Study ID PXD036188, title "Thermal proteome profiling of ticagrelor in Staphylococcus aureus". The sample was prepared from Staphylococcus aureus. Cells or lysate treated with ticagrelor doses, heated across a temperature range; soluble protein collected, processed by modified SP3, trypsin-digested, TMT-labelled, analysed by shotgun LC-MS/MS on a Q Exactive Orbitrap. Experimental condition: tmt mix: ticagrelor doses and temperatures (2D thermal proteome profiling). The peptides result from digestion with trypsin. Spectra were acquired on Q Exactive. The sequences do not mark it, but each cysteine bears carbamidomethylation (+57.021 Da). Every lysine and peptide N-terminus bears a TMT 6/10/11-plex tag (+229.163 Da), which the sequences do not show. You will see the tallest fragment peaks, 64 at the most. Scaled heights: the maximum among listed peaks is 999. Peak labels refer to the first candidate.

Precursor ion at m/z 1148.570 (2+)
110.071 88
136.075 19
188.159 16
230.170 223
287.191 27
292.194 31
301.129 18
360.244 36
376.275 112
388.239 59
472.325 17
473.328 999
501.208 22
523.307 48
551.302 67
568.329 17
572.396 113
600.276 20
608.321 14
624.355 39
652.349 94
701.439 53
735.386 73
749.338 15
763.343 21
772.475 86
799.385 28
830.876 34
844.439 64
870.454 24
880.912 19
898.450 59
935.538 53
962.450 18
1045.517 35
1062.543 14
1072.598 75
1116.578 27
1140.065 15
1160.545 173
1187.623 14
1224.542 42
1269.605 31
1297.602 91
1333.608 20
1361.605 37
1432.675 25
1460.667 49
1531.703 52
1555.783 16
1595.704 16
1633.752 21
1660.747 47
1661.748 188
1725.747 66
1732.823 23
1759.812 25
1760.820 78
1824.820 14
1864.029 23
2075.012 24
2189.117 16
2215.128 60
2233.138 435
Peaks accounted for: y1 +K (376.28); y2 +P (473.33); y3 +V (572.40); y4 +E (701.44); y5 +A (772.48); y6 +Y (935.54); y7 +H (1072.60); y8 +D (1187.62); b1 +G (287.19); b2 +T (388.24); b3 +Y (551.30); b4 +T (652.35); b5 +M[+15.9949] (799.39); b6 +Y (962.45); b8 +FD (1224.54); b9 +H (1361.61); b11 +YA (1595.70); b5-CH4SO (735.39); b6-CH4SO (898.45); b7-CH4SO (1045.52); b8-CH4SO (1160.55); b9-CH4SO (1297.60); b10-CH4SO (1460.67); b11-CH4SO (1531.70); b12-CH4SO (1660.75); b13-CH4SO (1759.81); a2 (360.24); a3 (523.31); a4 (624.36); a9 (1333.61); parent-CH4SO^2 (1116.58); parent-NH3^2 (1140.07); int HY (301.13); int HYAE (501.21); imm. H (110.07); imm. Y (136.08); cleaved tag (230.17)
Assignment: GTYTM[+15.9949]YFDHYAEVPK
Conf.: very strong
Cleavages seen: 14 of 14
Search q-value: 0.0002
Precursor neutral mass: 2295.125 Da